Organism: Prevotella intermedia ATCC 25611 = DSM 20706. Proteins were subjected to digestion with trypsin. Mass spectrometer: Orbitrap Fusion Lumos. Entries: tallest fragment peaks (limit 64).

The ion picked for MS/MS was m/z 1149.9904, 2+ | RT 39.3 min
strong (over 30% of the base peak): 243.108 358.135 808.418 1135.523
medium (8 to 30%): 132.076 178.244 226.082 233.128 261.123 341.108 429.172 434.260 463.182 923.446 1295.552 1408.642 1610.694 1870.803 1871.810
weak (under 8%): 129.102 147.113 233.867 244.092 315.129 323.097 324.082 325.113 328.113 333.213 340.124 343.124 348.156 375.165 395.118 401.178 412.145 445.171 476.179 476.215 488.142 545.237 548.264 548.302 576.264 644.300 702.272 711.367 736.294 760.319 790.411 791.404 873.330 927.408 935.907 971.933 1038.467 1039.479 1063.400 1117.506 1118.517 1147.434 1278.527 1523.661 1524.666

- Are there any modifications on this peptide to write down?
  Yes, as follows: carbamidomethylation on C10.

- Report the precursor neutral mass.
  Result 2297.966 Da; calc: (m/z − 1.00728) × 2.

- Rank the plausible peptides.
  NQDAPYSDLC(cam)PDDPYNTSVK
Conf.: 99%
Other candidates: -

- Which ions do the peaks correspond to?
  y1 147.113
y3 333.213
y4 434.260
y5 548.302
y6 711.367
y7 808.418
y8 923.446
y9 1038.467
y10 1135.523
y11 1295.552
y12 1408.642
y13 1523.661
y14 1610.694
y16 1870.803
y16++ 935.907
b2 243.108
b3 358.135
b4 429.172
y1-H2O 129.102
y7-H2O 790.411
y10-H2O 1117.506
y11-NH3 1278.527
b2-NH3 226.082
b3-H2O 340.124
b3-NH3 341.108
b4-NH3 412.145
b8-H2O 873.330
b10-NH3 1147.434
a4 401.178
int. PY-CO 233.128
int. QD 244.092
int. PY 261.123
int. QDA 315.129
int. PDD 328.113
int. PYS 348.156
int. PYN 375.165
int. PYSD 463.182
int. SDLC(cam) 476.179
int. PYNT 476.215
int. C(cam)PDD 488.142
int. PYSDL 576.264
int. PDDPYN 702.272
int. PYSDLC(cam) 736.294
y9 iso1 1039.479
y13 iso1 1524.666
y16 iso1 1871.810